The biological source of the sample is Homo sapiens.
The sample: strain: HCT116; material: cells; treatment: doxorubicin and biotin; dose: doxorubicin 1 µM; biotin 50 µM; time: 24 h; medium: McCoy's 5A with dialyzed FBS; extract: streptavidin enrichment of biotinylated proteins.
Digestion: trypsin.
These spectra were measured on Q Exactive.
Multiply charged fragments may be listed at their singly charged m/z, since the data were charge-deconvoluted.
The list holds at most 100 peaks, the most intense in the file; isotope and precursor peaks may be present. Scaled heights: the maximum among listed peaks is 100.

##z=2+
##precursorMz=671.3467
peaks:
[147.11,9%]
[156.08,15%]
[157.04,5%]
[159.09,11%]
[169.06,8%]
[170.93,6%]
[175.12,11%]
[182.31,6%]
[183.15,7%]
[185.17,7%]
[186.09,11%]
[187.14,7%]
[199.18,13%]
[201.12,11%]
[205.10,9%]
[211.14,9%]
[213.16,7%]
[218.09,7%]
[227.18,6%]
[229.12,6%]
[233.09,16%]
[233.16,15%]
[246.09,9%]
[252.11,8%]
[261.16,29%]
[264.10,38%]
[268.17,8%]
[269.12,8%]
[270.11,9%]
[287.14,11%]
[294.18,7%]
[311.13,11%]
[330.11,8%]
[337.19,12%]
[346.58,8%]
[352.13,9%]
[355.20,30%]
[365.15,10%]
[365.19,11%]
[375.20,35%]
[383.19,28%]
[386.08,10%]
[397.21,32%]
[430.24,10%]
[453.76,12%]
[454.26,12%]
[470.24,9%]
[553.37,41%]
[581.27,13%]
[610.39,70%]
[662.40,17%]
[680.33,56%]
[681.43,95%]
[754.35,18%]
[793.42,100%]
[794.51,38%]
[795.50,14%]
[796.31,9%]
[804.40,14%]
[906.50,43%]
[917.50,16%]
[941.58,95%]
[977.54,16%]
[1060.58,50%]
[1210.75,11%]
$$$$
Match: HNLSEVLLATMN
Confidence: 0.99
Molecular formula: C57H96N16O19S | Mass error: +2.2 ppm | Backbone bonds with an ion: 8 of 11 | Precursor neutral mass: 1340.679 Da | Specificity: one end was not made by the enzyme | Stretches of unproven order: H1-N2, S4-E5, M11-N12
Peak assignments: [(793.42, "b7"), (680.33, "b6"), (1060.58, "b10-18"), (906.50, "b8"), (264.10, "y2"), (397.21, "b7^2"), (977.54, "b9"), (581.27, "b5"), (454.26, "b8^2+i"), (453.76, "b8^2"), (365.19, "b3"), (365.15, "y3"), (246.09, "y2-18"), (252.11, "b2")]